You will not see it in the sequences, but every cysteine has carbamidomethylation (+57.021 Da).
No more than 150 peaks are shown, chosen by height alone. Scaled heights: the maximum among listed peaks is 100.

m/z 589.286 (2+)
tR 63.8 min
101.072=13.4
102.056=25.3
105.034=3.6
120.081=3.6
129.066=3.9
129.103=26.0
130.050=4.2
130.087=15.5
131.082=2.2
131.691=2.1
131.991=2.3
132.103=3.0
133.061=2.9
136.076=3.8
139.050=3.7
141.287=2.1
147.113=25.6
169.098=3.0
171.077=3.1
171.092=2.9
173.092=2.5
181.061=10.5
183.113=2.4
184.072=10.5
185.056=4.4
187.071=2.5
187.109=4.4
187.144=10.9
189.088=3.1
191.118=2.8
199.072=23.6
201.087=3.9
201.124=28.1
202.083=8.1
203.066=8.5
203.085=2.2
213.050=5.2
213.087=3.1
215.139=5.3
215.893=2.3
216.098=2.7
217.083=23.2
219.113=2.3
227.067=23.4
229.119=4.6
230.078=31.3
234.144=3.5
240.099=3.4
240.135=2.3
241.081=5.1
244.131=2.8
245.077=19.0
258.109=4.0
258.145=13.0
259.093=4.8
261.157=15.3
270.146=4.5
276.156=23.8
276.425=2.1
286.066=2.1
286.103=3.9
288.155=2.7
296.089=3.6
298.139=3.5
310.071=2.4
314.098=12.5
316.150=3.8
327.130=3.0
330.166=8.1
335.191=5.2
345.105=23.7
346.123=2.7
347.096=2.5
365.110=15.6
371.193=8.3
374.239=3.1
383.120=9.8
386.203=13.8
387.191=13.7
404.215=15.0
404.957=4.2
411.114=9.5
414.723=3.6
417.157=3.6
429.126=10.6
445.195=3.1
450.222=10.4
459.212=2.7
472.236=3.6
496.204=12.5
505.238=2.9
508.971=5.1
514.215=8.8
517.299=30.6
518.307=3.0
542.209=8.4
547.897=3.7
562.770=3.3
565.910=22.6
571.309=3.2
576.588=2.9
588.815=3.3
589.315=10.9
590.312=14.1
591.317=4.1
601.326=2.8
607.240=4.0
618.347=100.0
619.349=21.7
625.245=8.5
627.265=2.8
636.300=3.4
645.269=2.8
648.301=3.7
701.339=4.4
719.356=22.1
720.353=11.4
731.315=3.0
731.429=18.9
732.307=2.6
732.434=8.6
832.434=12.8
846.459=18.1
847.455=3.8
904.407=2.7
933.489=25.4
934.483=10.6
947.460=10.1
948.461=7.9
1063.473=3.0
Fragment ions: 147.11 y1, 276.16 y2, 404.22 y3, 517.30 y4, 618.35 y5, 731.43 y6, 846.46 y7, 933.49 y8, 245.08 b2, 129.10 y1-H2O, 130.09 y1-NH3, 258.15 y2-H2O, 386.20 y3-H2O, 387.19 y3-NH3, 601.33 y5-NH3, 414.72 y7-H2O^2, 227.07 b2-H2O, 314.10 b3-H2O, 429.13 b4-H2O, 542.21 b5-H2O, 102.06 a1, 217.08 a2, 185.06 DS-H2O internal, 187.14 LT-CO internal, 201.12 N(+0.98)L-CO internal, 203.07 DS internal, 215.14 LT internal, 229.12 N(+0.98)L internal, 240.10 QE-H2O internal, 258.11 QE internal, 298.14 SN(+0.98)L-H2O internal, 316.15 SN(+0.98)L internal, 330.17 N(+0.98)LT internal, 371.19 LQE internal, 101.07 imm. Q, 518.31 y4 isotope, 619.35 y5 isotope, 732.43 y6 isotope, 847.46 y7 isotope
Matches: {"EDSN(+0.98)LTLQEK": 0.99}
Molecular formula: C48H80N12O22; Matched intensity: 53%; Cleavages seen: 8 of 9; Source protein: Ras GTPase-activating-like protein IQGAP1 (IQGAP1, P46940); Position in protein: 1446-1455; Precursor neutral mass: 1176.557 Da; Order not shown by the fragments: E1-D2

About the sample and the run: This one is from Homo sapiens. Recorded for this sample: material: colorectal tissue, microdissected cells (FFPE); clinical group: adenoma. Digested with trypsin. How were the ions fragmented? By HCD.